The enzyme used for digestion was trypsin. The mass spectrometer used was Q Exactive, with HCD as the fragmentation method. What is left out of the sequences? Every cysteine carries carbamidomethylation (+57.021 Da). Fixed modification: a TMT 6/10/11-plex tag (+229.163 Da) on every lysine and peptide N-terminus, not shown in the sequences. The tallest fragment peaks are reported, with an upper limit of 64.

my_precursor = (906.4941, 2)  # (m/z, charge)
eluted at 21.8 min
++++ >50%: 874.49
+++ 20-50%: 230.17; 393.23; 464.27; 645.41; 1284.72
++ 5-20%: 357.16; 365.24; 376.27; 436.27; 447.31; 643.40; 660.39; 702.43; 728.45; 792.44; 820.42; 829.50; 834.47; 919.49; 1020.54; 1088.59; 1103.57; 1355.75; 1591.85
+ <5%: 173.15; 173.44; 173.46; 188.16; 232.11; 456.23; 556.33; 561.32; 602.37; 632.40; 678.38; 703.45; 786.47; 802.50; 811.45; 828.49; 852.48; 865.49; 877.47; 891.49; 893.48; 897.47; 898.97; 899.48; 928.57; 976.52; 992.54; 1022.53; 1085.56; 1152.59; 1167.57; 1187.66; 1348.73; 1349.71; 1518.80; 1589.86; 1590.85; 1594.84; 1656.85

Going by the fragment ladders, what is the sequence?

At charge 2+, a precursor m/z of 906.4941 gives a neutral mass of 1810.974 Da.

Here is the y series, read from the C-terminus and starting from water plus a proton (19.018):
y1 376.27: +357.25 = K(+229.16)
y2 447.31: +71.04 = A
y4 645.41: +198.10 = tentatively P + T, order unknown
y? 1152.59: +507.18 = a gap, left open
y? 1348.73: +196.14 = tentatively P + V, order unknown
MH+ exceeds the last y ion by 463.25, corresponding to tentatively A + Y, or F + S, after taking off the terminal +229.16, order unknown

The b series goes from the N-terminus, and its starting value is a proton (1.007):
b1 393.23: +392.22 = Y with the terminal +229.16
b2 464.27: +71.04 = A
b3 561.32: +97.05 = P
b4 660.39: +99.07 = V
b5 820.42: +160.03 = C(+57.02)
b6 919.49: +99.07 = V
b7 1020.54: +101.05 = T
b8 1167.57: +147.03 = M(+15.99)

Reading, N- to C-terminus: YAPVCVTM[+15.9949][gap 198.10]AK (unresolved stretches are given as masses).

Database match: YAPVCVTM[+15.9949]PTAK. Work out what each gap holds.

The gap of 198.10 is PT, calculated 198.100.
Peptide mass: 1810.973 Da (calculated).

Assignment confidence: high
Fragment ions:
mz,ion
230.17,cleaved tag
357.16,internal-PVC
365.24,a1
376.27,y1
393.23,b1
436.27,a2
447.31,y2
456.23,internal-PVCV
464.27,b2
561.32,b3
645.41,y4
660.39,b4
728.45,y5-64
820.42,b5
829.50,y6-64
874.49,precursor-64(2+)
919.49,b6
928.57,y7-64
992.54,a7
1020.54,b7
1088.59,y8-64
1152.59,y8
1167.57,b8
1187.66,y9-64
1284.72,y10-64
1348.73,y10
1355.75,y11-64